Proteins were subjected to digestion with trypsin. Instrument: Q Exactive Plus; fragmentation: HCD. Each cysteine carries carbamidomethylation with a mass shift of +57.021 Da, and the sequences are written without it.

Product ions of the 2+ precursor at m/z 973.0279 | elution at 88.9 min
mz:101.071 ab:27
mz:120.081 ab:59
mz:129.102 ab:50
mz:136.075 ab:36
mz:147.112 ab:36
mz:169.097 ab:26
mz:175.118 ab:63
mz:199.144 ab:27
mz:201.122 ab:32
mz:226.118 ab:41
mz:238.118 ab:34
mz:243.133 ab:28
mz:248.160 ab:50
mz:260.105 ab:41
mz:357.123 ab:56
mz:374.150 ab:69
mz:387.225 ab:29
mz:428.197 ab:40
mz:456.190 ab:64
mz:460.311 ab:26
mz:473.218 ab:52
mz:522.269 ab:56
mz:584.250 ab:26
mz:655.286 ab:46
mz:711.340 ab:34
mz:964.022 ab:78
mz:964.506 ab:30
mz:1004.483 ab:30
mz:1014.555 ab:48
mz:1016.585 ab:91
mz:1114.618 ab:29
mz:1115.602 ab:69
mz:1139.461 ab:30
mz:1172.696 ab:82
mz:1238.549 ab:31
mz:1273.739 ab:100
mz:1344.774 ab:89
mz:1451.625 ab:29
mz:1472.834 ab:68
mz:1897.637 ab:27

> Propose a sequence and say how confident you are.
#1 QMNVQATGVASGLVEVITK | 99%

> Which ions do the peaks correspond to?
101.071,a1
129.102,y1-H2O
147.112,y1
248.160,y2
260.105,b2
357.123,b3-NH3
374.150,b3
456.190,b4-NH3
460.311,y4
473.218,b4
584.250,b5-NH3
655.286,b6-NH3
964.022,precursor-H2O++
964.506,precursor-NH3++
1172.696,y12
1273.739,y13
1344.774,y14
1472.834,y15